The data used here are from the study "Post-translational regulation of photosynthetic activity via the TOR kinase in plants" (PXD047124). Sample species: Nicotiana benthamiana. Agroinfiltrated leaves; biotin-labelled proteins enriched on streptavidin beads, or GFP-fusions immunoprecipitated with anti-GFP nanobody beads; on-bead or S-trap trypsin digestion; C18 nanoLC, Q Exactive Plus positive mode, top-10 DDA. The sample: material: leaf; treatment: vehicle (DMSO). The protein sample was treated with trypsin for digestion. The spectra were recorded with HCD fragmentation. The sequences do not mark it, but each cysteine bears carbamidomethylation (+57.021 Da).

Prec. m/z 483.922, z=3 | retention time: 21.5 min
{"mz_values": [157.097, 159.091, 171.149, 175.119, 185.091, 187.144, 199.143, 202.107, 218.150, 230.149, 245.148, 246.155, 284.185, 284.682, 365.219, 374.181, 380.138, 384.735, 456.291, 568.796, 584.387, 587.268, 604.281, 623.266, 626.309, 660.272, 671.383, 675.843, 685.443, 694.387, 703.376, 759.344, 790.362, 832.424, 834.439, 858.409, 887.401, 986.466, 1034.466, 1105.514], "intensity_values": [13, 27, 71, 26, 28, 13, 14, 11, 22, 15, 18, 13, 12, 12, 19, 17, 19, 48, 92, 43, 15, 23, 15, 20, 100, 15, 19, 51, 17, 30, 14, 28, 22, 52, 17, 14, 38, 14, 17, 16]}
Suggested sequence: VVDGREMAVQFAK [0.98]
PTMs: none
Calculated monoisotopic mass: 1448.7446 Da
Backbone bonds with an ion: 6 of 12
Matched peaks:
171.149	a2+
199.143	b2+
218.150	y2+
365.219	y3+
568.796	y10++
626.309	y11++
675.843	y12++
858.409	b8+